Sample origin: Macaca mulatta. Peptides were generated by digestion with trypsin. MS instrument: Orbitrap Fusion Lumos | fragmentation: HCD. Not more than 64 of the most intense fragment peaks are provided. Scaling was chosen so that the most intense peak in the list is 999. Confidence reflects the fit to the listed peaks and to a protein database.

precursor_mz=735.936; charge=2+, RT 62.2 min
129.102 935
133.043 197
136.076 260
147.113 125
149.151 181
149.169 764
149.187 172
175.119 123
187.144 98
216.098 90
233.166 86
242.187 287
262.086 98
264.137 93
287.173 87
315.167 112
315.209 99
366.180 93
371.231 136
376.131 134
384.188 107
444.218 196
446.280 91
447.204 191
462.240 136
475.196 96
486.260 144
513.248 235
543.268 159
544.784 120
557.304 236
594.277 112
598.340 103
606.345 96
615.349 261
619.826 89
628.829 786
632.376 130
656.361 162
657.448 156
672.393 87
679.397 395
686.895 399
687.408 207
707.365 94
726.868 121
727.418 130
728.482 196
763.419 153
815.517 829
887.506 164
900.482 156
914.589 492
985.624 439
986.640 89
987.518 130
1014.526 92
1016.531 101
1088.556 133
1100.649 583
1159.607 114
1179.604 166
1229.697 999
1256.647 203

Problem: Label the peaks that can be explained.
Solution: 147.113 -> y1 +K; 657.448 -> y6; 728.482 -> y7 +A; 815.517 -> y8 +S; 914.589 -> y9 +V; 985.624 -> y10 +A; 1100.649 -> y11 +D; 1229.697 -> y12 +E; 615.349 -> y12^2; 679.397 -> y13^2 +K; 242.187 -> b2 +LK; 371.231 -> b3 +E; 486.260 -> b4 +D; 557.304 -> b5 +A; 656.361 -> b6 +V; 606.345 -> b12^2; 129.102 -> y1-H2O; 727.418 -> prec-NH3^2

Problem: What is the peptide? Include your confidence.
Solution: {"LKEDAVSAALRGLK": 0.99}